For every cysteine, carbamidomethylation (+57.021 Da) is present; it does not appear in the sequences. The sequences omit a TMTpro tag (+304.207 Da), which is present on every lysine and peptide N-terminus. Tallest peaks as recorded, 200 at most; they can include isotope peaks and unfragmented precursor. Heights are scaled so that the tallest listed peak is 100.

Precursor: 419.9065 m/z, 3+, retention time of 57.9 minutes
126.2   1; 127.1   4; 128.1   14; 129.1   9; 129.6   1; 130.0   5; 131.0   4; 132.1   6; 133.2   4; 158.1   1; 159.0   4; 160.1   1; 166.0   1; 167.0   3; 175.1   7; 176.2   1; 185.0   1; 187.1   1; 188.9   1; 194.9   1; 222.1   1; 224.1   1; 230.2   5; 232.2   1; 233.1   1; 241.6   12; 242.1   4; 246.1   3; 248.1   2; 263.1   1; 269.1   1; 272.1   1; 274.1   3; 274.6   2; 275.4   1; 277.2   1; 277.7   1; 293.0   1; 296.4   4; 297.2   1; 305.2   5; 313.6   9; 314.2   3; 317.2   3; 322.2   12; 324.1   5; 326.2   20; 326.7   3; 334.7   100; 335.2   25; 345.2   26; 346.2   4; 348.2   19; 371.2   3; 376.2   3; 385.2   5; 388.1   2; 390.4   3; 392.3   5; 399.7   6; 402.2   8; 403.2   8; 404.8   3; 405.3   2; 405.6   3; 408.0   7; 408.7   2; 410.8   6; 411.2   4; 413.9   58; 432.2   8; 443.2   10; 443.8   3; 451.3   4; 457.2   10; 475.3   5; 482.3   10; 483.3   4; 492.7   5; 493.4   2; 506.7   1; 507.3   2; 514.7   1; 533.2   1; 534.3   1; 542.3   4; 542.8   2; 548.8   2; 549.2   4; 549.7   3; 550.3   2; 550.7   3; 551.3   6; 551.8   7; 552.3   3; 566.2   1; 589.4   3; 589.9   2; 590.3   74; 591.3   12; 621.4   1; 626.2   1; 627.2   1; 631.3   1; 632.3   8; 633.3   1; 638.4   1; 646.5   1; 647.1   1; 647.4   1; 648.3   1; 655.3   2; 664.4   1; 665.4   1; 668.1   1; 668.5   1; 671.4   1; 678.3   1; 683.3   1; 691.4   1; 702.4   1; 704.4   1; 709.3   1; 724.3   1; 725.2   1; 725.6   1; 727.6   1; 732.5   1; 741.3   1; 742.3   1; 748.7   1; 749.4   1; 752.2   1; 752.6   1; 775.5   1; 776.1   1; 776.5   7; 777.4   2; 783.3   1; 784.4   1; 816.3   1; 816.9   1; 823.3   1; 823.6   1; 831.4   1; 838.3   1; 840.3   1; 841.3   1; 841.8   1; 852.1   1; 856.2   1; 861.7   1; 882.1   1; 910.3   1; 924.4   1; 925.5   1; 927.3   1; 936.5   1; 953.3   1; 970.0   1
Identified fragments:
175.1	y1 +R
274.1	y2 +V
345.2	y3 +A
482.3	y4 +H
241.6	y4^2
334.7	y5^2 +W
392.3	y6^2 +D
475.3	b2 +GI
590.3	b3 +D
776.5	b4 +W
542.3	b7^2 +HAV
326.2	y5-17^2 or y5-18^2
457.2	b5^2 or b2-18
413.9	precursor-18^3
159.0	imm W
483.3	y4 iso1
591.3	b3 iso1
777.4	b4 iso1
Call: GIDWHAVR - confident
PTMs: only the fixed ones | Chemical formula: C51[13C]7H89N15[15N]2O14 | Theoretical neutral mass: 1256.6950 Da | Cleavages seen: 6 of 7 | Protein match: Tail specific protease domain-containing protein (KY5_6575, A0A291QJG1) | Taxon: Streptomyces formicae | Measured neutral mass: 1256.698 Da | Order taken from the database: G1-I2

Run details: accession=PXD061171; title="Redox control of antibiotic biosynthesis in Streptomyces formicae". Sample organism: Streptomyces formicae. Sample conditions: material: whole-cell biomass; medium: SFM agar; time: 5 days growth. Digestion enzyme: trypsin. The mass spectrometer used was Orbitrap Eclipse, with CID as the fragmentation method. Fragment masses are of low resolution, good to about 0.5 m/z.